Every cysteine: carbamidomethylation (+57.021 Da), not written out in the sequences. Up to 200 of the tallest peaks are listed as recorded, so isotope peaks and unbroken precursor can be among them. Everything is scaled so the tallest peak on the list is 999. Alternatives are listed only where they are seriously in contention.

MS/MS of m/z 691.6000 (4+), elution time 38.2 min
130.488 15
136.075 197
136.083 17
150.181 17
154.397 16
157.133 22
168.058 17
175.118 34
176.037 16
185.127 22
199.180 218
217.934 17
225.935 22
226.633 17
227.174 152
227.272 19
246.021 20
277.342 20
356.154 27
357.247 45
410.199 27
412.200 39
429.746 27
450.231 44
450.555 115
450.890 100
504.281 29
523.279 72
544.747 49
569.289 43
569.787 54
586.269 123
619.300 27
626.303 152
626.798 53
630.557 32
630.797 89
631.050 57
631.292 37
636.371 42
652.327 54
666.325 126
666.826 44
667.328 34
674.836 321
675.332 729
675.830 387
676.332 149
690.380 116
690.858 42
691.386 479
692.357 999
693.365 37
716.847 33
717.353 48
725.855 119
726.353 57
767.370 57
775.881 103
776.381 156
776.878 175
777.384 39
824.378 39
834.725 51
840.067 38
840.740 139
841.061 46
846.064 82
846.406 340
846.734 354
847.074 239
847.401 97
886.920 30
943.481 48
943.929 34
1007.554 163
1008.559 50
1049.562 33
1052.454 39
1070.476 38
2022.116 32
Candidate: ILPPSQLENGYTTPN[Deamidated]GHTTQTSLHR
Estimated probability: 55%
Also possible: ILPPSQLENGYTTPNGHTTQTSLHR selected as M+1 (confidence 30%)
Protein match: SLIT and NTRK-like protein 4 (SLITRK4, Q8IW52)
Residues: 274-298
Explained peaks (first sequence):
136.08 → Y immonium
175.12 → y1
199.18 → a2
227.17 → b2
450.56 → y12^3
450.89 → y12^3 M+1
569.29 → y10^2
569.79 → y10^2 M+1
636.37 → b6
652.33 → int PPSQLE
666.33 → y12-18^2
666.83 → y12-18^2 M+1
667.33 → y12-18^2 M+2
675.33 → y12^2
675.83 → y12^2 M+1
676.33 → y12^2 M+2
716.85 → y13-18^2
717.35 → y13-18^2 M+1
725.86 → y13^2
726.35 → y13^2 M+1
767.37 → y14-18^2
776.38 → y14^2
776.88 → y14^2 M+1
777.38 → y14^2 M+2
846.41 → y23^3
846.73 → y23^3 M+1
847.07 → y23^3 M+2
847.40 → y23^3 M+3
1049.56 → b10

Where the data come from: The specimen is from Homo sapiens. Proteolysis: trypsin. Fragmentation: HCD.